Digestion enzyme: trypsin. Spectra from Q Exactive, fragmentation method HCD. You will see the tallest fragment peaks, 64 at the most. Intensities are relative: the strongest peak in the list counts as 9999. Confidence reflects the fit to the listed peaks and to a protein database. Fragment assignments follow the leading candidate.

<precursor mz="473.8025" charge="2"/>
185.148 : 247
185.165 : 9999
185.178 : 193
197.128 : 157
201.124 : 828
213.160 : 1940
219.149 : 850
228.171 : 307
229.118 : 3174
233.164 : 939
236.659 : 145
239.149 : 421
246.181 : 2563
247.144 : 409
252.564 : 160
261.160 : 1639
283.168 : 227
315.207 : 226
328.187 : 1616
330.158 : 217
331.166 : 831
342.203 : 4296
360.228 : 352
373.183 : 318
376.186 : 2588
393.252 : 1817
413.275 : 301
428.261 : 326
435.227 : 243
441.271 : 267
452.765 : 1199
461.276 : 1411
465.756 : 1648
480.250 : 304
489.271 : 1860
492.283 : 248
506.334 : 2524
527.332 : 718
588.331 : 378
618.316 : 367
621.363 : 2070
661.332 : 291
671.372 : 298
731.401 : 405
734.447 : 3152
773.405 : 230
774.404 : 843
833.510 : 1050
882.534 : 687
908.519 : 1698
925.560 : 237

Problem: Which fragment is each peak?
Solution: a2+ = 185.165, internal-ID-CO = 201.124, b2+ = 213.160, internal-FV-CO = 219.149, y2-H2O+ = 228.171, internal-ID = 229.118, internal-LF-CO = 233.164, y2+ = 246.181, internal-FV = 247.144, internal-LF = 261.160, internal-VID = 328.187, internal-IDL = 342.203, internal-LFV = 360.228, internal-DLF = 376.186, y3+ = 393.252, a4+ = 413.275, b4+ = 441.271, internal-IDLF = 489.271, y4+ = 506.334, y5+ = 621.363, y6+ = 734.447, y7+ = 833.510

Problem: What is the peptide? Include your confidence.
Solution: {"LVIDLFVK": 0.99}

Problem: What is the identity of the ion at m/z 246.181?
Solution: Assignment for m/z 246.181: y2+, i.e. the last 2 residues (VK), charge 1+.

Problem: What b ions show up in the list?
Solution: b2 and b4.